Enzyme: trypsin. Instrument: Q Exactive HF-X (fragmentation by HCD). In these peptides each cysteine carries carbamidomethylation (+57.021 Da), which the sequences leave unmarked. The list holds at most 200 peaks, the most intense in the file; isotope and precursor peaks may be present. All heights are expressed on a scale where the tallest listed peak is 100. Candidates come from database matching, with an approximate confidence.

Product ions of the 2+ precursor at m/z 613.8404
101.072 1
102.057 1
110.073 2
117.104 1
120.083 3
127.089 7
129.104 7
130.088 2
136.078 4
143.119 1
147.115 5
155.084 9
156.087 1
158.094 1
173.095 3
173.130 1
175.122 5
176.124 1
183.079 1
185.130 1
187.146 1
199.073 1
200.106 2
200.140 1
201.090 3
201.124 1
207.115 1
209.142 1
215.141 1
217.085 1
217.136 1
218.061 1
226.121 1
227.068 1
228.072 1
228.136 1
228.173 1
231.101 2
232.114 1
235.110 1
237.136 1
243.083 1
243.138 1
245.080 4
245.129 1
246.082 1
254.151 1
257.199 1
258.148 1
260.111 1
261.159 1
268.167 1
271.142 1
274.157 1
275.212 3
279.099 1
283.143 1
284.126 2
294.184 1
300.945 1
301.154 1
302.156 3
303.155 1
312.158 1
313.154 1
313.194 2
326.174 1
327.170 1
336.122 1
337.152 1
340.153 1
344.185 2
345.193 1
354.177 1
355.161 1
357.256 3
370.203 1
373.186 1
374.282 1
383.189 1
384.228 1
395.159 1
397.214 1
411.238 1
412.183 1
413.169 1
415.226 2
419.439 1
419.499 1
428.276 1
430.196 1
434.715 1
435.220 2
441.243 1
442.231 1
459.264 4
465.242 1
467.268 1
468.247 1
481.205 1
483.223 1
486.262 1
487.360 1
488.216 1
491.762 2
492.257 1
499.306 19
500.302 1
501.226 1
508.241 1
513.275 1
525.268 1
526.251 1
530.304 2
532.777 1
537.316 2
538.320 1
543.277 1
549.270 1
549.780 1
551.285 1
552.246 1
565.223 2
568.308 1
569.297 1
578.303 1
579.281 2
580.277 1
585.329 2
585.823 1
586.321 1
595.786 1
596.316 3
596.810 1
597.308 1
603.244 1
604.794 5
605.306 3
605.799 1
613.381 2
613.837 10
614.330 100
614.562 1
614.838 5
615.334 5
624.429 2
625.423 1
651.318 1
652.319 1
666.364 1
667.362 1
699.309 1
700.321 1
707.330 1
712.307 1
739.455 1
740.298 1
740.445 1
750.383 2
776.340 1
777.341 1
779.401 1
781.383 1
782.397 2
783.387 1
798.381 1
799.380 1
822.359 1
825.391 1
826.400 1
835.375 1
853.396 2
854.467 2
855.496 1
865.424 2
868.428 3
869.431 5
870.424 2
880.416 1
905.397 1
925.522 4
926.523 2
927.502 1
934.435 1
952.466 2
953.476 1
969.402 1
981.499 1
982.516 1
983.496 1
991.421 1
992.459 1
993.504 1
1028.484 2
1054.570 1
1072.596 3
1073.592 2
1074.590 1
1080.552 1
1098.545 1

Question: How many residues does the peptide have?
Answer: 11 residues in total.

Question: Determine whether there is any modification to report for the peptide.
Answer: No, there is none to report.

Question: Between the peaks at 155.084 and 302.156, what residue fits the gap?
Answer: The gap comes to 147.072. The residue that fits is phenylalanine (F), residue mass 147.068.

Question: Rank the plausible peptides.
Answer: GPFADDHLVKK
Certainty: very high
Not ruled out: none close

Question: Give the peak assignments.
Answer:
precursor^2: 613.837
b2: 155.084
a2: 127.089
y1-H2O: 129.104
y1: 147.115
y8: 925.522
y2: 275.212
y9: 1072.596
F immonium: 120.083
b3: 302.156
y3-NH3: 357.256
y1-NH3: 130.088
b9: 952.466
y8 M+1: 926.523
y5: 624.429
y9 M+1: 1073.592
y10^2: 585.329
b8: 853.396
H immonium: 110.073
y6: 739.455
y3: 374.282
b9 M+1: 953.476
a3: 274.157
y4: 487.360
b5: 488.216
y2-H2O: 257.199
b10: 1080.552
b2 M+1: 156.087
y9 M+2: 1074.590
b6: 603.244
y9-H2O: 1054.570
b8-H2O: 835.375

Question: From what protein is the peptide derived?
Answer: Small ribosomal subunit protein uS19 (rpsS, A0A1D2LH67, Brochothrix thermosphacta), residues 8 to 18.

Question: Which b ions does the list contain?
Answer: b2, b3, b5, b6, b8, b9 and b10.

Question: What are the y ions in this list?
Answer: y1, y2, y3, y4, y5, y6, y8, y9 and y10.

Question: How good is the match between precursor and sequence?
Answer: Compared with the calculated m/z (613.8300), the error amounts to +16.9 ppm.